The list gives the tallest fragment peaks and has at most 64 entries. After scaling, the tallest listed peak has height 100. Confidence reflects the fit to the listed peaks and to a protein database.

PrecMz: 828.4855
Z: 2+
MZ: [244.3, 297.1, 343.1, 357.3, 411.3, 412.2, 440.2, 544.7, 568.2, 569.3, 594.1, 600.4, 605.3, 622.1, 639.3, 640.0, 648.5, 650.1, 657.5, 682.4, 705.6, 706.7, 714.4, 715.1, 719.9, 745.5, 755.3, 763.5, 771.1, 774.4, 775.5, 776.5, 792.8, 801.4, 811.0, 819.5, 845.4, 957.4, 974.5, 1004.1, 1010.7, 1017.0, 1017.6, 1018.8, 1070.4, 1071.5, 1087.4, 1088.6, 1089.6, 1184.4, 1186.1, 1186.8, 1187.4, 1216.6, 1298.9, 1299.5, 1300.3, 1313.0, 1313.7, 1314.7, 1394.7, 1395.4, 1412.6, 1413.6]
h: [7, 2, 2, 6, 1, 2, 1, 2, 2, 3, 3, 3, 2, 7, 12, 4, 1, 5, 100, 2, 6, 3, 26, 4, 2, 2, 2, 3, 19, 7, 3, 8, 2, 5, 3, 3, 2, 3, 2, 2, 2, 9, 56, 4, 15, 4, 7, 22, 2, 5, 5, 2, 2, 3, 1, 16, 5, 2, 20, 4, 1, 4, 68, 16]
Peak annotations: 657.5 -> y12++; 1412.6 -> b13; 1017.6 -> y9; 714.4 -> y13++; 1088.6 -> y10; 1313.7 -> y12; 771.1 -> y14++; 1299.5 -> b12; 1413.6 -> b13 13C; 1070.4 -> b10-NH3; 639.3 -> b6; 622.1 -> b6-NH3; 244.3 -> y2; 1087.4 -> b10; 357.3 -> y3; 801.4 -> y7-H2O; 1018.8 -> y9 13C; 1314.7 -> y12 13C; 957.4 -> b9-NH3; 1216.6 -> y11; 569.3 -> y5; 343.1 -> b3; 1089.6 -> y10 13C; 682.4 -> y6
Call: DINPQAPTHIVIIPK 0.99
Mods: none
Share of listed intensity explained: 78%
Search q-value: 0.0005
Order not shown by the fragments: P7-H9, V11-I12, P14-K15

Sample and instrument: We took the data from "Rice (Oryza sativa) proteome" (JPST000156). The sample material stems from Oryza sativa. Recorded for this sample: material: undifferentiated cultured cells; extract: tryptic digest; fraction: IEF fraction 5. The protease used was trypsin. Which instrument? LTQ Orbitrap. Low-resolution MS/MS; allow 0.5 m/z on fragment masses.